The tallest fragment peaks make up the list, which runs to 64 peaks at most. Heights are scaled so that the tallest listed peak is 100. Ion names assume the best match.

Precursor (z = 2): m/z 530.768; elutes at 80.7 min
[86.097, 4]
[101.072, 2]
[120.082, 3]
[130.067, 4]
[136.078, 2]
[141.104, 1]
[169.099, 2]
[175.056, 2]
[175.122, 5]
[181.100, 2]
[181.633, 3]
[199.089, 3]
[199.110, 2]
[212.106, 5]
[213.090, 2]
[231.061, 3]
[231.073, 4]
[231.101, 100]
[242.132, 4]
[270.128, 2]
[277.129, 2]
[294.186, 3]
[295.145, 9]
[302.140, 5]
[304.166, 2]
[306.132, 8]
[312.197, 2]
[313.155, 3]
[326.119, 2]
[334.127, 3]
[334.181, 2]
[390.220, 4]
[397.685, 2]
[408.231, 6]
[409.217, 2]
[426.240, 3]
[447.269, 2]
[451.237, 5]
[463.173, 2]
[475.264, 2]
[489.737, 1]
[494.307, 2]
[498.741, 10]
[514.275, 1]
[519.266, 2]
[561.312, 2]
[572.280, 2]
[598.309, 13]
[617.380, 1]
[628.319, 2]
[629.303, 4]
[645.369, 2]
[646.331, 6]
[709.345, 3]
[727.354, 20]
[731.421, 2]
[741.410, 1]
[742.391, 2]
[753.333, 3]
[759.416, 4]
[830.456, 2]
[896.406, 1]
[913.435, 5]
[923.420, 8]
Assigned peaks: 231.101 = y_2, 302.140 = y_3, 212.106 = b_2, 313.155 = b_3, 426.240 = b_4, 646.331 = b_6, 759.416 = b_7, 830.456 = b_8, 213.090 = y_2-H2O, 295.145 = b_3-H2O, 408.231 = b_4-H2O, 409.217 = b_4-NH3, 572.280 = b_5-NH3, 628.319 = b_6-H2O, 629.303 = b_6-NH3, 741.410 = b_7-H2O, 742.391 = b_7-NH3, 731.421 = a_7, 141.104 = int(AP-CO), 169.099 = int(AP), 181.100 = int(PT-H2O), 199.110 = int(PT), 294.186 = int(PTL-H2O), 312.197 = int(PTL), 334.181 = int(LYG), 447.269 = int(LYGL), 475.264 = int(PTLY), 645.369 = int(PTLYGL), 86.097 = immonium L/I, 136.078 = immonium Y
Best match: NPTLYGLAPD 99%
Molecular formula: C48H73N11O16; Share of listed intensity explained: 57%; Bond coverage: 6 of 9; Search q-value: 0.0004; Order taken from the database: N1-P2, Y5-G6, P9-D10

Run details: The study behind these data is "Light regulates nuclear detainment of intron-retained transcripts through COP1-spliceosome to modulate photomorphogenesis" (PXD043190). Material from Arabidopsis thaliana was analysed. Sample details: genotype: DCS3 overexpression (HA tag); treatment: immunoprecipitation bait DCS3 (HA tag). The protease used was trypsin. Setup: Orbitrap Fusion, HCD.